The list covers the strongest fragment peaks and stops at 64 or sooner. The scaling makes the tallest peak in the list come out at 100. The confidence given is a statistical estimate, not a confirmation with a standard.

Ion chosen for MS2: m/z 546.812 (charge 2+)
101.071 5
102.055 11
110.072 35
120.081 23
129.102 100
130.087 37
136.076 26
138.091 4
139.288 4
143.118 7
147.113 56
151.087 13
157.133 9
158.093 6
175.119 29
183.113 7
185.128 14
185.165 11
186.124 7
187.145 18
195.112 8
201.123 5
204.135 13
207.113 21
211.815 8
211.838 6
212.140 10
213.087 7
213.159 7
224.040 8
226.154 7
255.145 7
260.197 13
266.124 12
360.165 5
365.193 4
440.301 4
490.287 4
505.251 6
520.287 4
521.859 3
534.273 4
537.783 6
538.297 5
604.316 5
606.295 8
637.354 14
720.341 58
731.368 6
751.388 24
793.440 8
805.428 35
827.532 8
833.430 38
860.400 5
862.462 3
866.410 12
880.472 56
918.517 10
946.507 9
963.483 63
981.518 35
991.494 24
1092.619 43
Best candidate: RNSFTNLIK, 99%
Mods: none
Matched intensity: 42%
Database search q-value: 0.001
Species: Bacillus subtilis
Measured neutral mass: 1091.609 Da
Order not shown by the fragments: R1-F4
Interpreted peaks:
* 147.11 = y1
* 260.20 = y2
* 505.25 = b4
* 606.30 = b5
* 720.34 = b6
* 833.43 = b7
* 946.51 = b8
* 129.10 = y1-H2O
* 130.09 = y1-NH3
* 805.43 = a7
* 918.52 = a8
* 538.30 = prec-NH3^2
* 1092.62 = prec
* 120.08 = immonium F

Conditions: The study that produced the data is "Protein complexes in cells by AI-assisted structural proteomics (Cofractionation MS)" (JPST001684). Species sampled: Bacillus subtilis subsp. subtilis str. 168. Recorded for this sample: strain: 168. Protease used: trypsin. Acquisition was done on Q Exactive.